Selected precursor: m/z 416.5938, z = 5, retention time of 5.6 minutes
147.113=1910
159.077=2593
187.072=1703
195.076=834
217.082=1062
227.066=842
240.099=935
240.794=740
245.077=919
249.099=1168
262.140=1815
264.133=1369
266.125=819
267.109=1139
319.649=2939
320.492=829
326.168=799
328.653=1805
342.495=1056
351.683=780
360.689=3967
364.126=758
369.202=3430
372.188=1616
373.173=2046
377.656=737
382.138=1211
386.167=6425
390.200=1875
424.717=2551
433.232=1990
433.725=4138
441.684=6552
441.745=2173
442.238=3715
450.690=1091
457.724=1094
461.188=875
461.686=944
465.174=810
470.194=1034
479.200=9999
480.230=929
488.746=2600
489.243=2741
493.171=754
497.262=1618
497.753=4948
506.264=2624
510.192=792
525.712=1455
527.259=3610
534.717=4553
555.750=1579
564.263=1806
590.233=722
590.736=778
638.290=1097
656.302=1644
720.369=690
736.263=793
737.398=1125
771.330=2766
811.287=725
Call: KVKHEDQQ(+0.98)QGEDEHQDK
Posterior probability: 45%
Next best: KVKHEDQQQ(+0.98)GEDEHQDK (35%); KVKHEDQ(+0.98)QQGEDEHQDK (15%)
Protein: Beta-casein (CSN2, P05814)
Fragment matches (best match): 147.113: y1+, 159.077: internal GE-CO, 187.072: internal GE, 217.082: internal ED-CO, 227.066: internal ED-H2O, 245.077: internal ED, 249.099: internal HE-H2O, 262.140: y2+, 264.133: y4++, 266.125: internal HQ, 267.109: internal HE, 319.649: y5-H2O++, 328.653: y5++, 360.689: b6-NH3++, 364.126: internal HED-H2O, 369.202: b6++, 372.188: y3-H2O+, 373.173: y3-NH3+, 377.656: y6-NH3++, 382.138: internal HED, 386.167: y6++, 390.200: y3+, 424.717: b7-NH3++, 433.232: b7++, 441.684: y7-H2O++, 450.690: y7++, 470.194: y8-H2O++, 479.200: y8++, 488.746: b8-H2O++, 489.243: b8-NH3++, 497.753: b8++, 510.192: internal HEDQ, 527.259: y4+, 534.717: y9-NH3++, 638.290: y5-H2O+, 656.302: y5+, 720.369: b6-NH3+, 737.398: b6+, 771.330: y6+

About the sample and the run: The analysed material came from Homo sapiens. Breast milk peptide extracts analysed by HPLC-high resolution MS/MS on a Q Exactive instrument; peptides matched to bovine milk proteins. Recorded for this sample: material: breast milk. The fragmentation method was HCD.